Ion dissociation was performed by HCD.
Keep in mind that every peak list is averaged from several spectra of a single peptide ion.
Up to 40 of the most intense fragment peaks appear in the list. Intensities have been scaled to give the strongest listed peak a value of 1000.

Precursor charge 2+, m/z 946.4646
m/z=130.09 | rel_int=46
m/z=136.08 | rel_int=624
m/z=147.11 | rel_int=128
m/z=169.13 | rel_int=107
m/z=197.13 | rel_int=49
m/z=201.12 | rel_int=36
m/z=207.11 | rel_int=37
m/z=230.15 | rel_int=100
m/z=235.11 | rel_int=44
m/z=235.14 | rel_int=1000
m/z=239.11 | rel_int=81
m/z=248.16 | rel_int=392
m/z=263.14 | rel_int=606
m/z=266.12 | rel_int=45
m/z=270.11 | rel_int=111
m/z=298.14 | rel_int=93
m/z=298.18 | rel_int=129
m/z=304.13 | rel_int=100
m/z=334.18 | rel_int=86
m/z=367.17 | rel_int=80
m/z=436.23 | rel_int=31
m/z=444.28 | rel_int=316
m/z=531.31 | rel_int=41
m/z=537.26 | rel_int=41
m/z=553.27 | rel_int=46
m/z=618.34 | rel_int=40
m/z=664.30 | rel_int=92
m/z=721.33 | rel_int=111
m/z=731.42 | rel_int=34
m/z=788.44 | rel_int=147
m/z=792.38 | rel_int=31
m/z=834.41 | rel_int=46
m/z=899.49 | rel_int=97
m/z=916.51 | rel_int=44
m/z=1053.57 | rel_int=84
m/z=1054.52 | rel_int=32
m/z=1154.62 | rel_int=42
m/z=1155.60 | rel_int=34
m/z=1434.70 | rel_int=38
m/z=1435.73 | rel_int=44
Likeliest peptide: VYAC[Carbamidomethyl]EVTH[Oxidation]QGLSSPVTK (near certain)
PTMs: carbamidomethylation on C4 and oxidation on H8
Molecular formula: C81H130N22O28S
Theoretical neutral mass: 1890.9146 Da
Bonds covered: 10 of 16
Explained peaks:
ion	m/z
y1-NH3	130.09
immonium Y	136.08
y1	147.11
internal PV-CO	169.13
internal PV	197.13
internal VT	201.12
internal YA-CO	207.11
y2-H2O	230.15
internal YA	235.11
a2	235.14
y2	248.16
b2	263.14
internal PVT	298.18
b3	334.18
y4	444.28
y5	531.31
y6	618.34
y7	731.42
y8	788.44
y9-NH3	899.49
y9	916.51